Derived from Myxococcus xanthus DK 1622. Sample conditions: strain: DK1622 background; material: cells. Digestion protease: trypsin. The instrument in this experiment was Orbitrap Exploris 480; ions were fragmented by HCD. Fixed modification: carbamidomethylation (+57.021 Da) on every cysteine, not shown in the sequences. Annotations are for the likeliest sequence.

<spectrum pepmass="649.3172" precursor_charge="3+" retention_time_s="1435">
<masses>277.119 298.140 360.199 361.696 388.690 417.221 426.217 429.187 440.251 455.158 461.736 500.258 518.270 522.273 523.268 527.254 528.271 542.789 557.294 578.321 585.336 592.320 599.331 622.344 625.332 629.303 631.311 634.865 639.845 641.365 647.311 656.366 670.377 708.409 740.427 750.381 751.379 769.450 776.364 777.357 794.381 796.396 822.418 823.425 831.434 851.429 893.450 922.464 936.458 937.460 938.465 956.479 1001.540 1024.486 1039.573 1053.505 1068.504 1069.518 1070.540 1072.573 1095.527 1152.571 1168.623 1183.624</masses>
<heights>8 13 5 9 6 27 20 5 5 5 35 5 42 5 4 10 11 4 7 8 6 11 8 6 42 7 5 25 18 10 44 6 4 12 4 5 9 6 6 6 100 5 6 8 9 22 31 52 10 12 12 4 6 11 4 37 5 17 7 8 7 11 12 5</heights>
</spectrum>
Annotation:
y3 +ANR: 360.199
y4 +G: 417.221
y5 +T: 518.270
y6 +E: 647.311
y7 +F: 794.381
y8 +V: 893.450
y9 +M: 1024.486
y10 +A: 1095.527
b7: 625.332
b8++ +P: 361.696
b9 +E: 851.429
b9++: 426.217
b10 +A: 922.464
b10++: 461.736
b11 +M: 1053.505
b11++: 527.254
b12 +V: 1152.571
y5-H2O: 500.258
y6-H2O: 629.303
y7-H2O: 776.364
y7-NH3: 777.357
y7-H2O++: 388.690
y18-NH3++: 936.458
int FE: 277.119
int PEA: 298.140
int KPDV: 440.251
Candidate sequences:
1) GGAKPDVPEAMVFETGANR [99%]
PTMs: none | Chemical formula: C83H132N24O28S | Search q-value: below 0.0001 | Protein: Hydrolase, CocE/NonD family (MXAN_3810, Q1D5T1) | Location: 382-400 | Order taken from the database: G1-V7, A17-R19